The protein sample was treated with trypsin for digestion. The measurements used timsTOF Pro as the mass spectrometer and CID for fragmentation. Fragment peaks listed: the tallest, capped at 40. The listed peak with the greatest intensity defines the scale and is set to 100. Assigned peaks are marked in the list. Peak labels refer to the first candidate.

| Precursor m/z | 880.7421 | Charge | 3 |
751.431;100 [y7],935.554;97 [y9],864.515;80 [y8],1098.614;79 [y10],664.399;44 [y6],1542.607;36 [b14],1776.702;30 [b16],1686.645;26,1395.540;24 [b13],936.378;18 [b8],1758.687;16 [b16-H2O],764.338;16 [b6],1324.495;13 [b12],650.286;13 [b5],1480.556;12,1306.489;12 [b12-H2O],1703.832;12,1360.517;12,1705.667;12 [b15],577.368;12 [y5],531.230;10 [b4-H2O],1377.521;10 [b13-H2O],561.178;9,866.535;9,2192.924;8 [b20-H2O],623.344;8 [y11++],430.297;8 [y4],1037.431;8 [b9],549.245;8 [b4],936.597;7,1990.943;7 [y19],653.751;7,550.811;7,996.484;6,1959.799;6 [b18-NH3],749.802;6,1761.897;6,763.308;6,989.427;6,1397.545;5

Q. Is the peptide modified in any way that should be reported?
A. Yes, the peptide has deamidation on N7 and deamidation on N10.

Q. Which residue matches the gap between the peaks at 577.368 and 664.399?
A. Gap of 87.031 observed, consistent with residue mass 87.032 for serine (S).

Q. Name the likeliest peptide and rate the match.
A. FQSWTNN(+0.98)GTN(+0.98)GDAFYAISSFVIAK
Match confidence: high
Runners-up: none

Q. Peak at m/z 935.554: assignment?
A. m/z 935.554: y9, the last 9 residues (AISSFVIAK), charge 1+.